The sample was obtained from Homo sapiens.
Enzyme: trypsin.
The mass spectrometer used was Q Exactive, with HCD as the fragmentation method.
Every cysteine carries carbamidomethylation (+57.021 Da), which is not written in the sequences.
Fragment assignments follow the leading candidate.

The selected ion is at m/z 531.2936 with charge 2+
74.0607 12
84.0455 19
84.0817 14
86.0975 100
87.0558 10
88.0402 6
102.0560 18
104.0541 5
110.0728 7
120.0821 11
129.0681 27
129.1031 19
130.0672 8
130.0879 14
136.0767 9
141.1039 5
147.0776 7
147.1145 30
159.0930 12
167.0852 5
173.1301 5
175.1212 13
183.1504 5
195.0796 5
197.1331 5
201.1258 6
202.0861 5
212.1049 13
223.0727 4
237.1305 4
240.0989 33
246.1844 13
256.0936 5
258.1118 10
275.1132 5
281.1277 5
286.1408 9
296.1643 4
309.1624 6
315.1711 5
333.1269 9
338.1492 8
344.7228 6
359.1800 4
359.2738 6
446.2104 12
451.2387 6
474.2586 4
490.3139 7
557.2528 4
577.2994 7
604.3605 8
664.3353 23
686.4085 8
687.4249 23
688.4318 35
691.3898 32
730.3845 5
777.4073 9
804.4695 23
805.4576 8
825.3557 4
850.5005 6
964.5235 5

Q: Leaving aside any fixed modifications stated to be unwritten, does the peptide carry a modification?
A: No, none.

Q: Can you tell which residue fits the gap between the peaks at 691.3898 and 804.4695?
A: The two peaks differ by 113.0797; this matches leucine or isoleucine (L/I), residue mass 113.0841.

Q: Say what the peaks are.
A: 147.1145 -> y1 +K; 246.1844 -> y2 +V; 359.2738 -> y3 +I; 490.3139 -> y4 +M; 604.3605 -> y5 +N; 691.3898 -> y6 +S; 804.4695 -> y7 +L; 258.1118 -> b2 +EQ; 129.1031 -> y1-H2O; 130.0879 -> y1-NH3; 240.0989 -> b2-H2O; 102.0560 -> a1; 315.1711 -> LSN internal; 333.1269 -> SNM internal; 359.1800 -> NMI internal; 446.2104 -> LSNM internal; 84.0455 -> E-H2O immonium; 84.0817 -> K-NH3 immonium; 86.0975 -> L/I immonium; 87.0558 -> N immonium; 104.0541 -> M immonium

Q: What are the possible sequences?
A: EQLSNMIVK (near certain)

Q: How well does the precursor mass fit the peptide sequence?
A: Calculation gives m/z 531.2866, hence an error of +13.1 ppm.